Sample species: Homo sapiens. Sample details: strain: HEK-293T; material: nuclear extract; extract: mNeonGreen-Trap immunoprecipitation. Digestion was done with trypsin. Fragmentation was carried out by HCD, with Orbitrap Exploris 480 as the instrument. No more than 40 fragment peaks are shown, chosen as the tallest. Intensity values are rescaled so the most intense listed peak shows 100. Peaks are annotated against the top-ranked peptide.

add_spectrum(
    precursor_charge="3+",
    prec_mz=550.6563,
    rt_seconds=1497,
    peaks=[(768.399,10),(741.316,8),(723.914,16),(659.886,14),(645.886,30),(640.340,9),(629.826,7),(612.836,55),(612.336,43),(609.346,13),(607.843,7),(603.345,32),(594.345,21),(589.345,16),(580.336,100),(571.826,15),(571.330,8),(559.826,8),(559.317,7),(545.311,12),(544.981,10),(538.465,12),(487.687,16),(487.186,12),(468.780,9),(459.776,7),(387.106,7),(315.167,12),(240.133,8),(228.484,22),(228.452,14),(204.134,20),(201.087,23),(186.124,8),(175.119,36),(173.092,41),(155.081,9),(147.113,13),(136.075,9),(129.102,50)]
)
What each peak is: 147.113 (y1); 204.134 (y2); 459.776 (b8^2); 559.826 (b10^2); 603.345 (b11^2); 659.886 (b12^2); 723.914 (b13^2); 129.102 (y1-H2O); 186.124 (y2-H2O); 315.167 (y3-NH3); 594.345 (b11-H2O^2); 544.981 (precursor-NH3^3); 545.311 (precursor-NH3^3 13C)
Putative IDs: {"RRQGHIVAISSIQGK": "90%"}
Mods: none | Chemical formula: C70H124N26O20 | Theoretical neutral mass: 1648.9485 Da | Precursor mass error: -0.9 ppm | Matched intensity: 29% | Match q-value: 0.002 | Protein match: Dehydrogenase/reductase SDR family member 7B (DHRS7B, Q6IAN0) | Position in protein: 184-198 | Species: Homo sapiens | Neutral mass: 1648.947 Da | Order not fixed by the main ion series: R1-A8, I9-S10